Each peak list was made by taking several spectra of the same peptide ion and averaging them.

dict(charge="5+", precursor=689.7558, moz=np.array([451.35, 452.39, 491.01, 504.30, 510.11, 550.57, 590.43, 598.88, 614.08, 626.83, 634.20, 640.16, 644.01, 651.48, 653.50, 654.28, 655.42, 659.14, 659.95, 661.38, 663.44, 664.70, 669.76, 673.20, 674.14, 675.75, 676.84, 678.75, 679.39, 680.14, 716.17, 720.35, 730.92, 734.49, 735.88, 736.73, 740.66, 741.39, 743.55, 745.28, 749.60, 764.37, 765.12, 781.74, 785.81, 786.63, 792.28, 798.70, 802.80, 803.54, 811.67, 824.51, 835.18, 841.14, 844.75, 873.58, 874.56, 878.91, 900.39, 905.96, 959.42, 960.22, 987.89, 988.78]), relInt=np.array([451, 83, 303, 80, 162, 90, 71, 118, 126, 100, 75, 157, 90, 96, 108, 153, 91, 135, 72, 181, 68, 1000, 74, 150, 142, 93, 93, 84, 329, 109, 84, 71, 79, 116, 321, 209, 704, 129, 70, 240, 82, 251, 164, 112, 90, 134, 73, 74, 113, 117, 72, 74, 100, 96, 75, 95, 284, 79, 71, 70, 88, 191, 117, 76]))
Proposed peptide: [iTRAQ8plex]-HTGPGILSM[Oxidation]ANAGPNTN[Deamidated]GSQFFIC[Carbamidomethyl]TVK[iTRAQ8plex] (0.65) or [iTRAQ8plex]-HTGPGILSM[Oxidation]ANAGPN[Deamidated]TNGSQFFIC[Carbamidomethyl]TVK[iTRAQ8plex] (0.15) or [iTRAQ8plex]-HTGPGILSM[Oxidation]ANAGPNTNGSQ[Deamidated]FFIC[Carbamidomethyl]TVK[iTRAQ8plex] (0.10)
From protein: Peptidyl-prolyl cis-trans isomerase CYP20-3, chloroplastic (CYP20-3, P34791)
Residues: 183-209
Fragment annotation for the first candidate: 451.35 y1, 550.57 y2, 651.48 y3, 959.42 y14^2, 491.01 b7^2, 735.88 b12^2, 764.37 b13^2, 679.39 b4-H2O, 452.39 y1 isotope

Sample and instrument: Source organism: Arabidopsis thaliana. Fragmentation was carried out by CID. MS2 resolution: low (0.5 m/z tolerance).